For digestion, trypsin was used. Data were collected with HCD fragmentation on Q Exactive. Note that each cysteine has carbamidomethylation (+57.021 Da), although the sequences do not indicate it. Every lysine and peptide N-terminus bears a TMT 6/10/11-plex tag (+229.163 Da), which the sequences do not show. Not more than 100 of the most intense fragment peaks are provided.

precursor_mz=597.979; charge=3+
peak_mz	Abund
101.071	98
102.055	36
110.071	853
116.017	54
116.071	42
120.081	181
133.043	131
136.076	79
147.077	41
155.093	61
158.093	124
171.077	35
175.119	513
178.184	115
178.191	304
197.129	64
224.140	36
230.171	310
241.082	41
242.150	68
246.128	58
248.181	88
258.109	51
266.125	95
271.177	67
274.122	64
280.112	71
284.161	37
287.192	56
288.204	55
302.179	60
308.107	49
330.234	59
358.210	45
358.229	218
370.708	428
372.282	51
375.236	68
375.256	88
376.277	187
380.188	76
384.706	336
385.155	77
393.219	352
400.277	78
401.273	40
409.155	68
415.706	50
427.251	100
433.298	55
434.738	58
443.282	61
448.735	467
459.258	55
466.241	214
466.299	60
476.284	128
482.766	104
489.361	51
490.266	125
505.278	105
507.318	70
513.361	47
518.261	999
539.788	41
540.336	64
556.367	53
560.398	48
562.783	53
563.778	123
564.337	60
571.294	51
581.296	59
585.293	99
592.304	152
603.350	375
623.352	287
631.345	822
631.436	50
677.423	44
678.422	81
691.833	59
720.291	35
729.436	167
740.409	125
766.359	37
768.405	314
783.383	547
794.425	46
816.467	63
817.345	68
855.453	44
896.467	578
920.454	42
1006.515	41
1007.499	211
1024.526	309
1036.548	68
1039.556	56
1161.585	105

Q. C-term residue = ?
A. Arginine, symbol R.

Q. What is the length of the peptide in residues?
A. The peptide is 12 residues long.

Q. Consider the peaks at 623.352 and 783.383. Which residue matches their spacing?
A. The spacing comes out at 160.031. That corresponds to cysteine (C) with carbamidomethylation, residue mass 160.031.

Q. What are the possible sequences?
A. QCIHQLCFTSLR - high, 99%

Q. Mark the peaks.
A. 175.119 is y1+, 288.204 is y2+, 375.236 is y3+, 476.284 is y4+, 623.352 is y5+, 783.383 is y6+, 1024.526 is y8+, 1161.585 is y9+, 581.296 is y9++, 358.229 is b1+, 518.261 is b2+, 631.345 is b3+, 768.405 is b4+, 384.706 is b4++, 896.467 is b5+, 448.735 is b5++, 505.278 is b6++, 585.293 is b7++, 158.093 is y1-NH3+, 271.177 is y2-NH3+, 358.210 is y3-NH3+, 459.258 is y4-NH3+, 766.359 is y6-NH3+, 1006.515 is y8-H2O+, 1007.499 is y8-NH3+, 330.234 is a1+, 490.266 is a2+, 603.350 is a3+, 740.409 is a4+, 592.304 is p-NH3+++, 242.150 is int QL, 246.128 is int CI-CO, 266.125 is int HQ, 274.122 is int CI, 280.112 is int CF-CO, 308.107 is int CF, 409.155 is int CFT, 101.071 is Q immonium, 110.071 is H immonium, 120.081 is F immonium, 133.043 is C(cam) immonium, 230.171 is tag ion

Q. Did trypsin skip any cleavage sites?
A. None were missed.

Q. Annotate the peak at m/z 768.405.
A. mz=768.405; ion=b4+; description=the first 4 residues (QCIH), charge 1+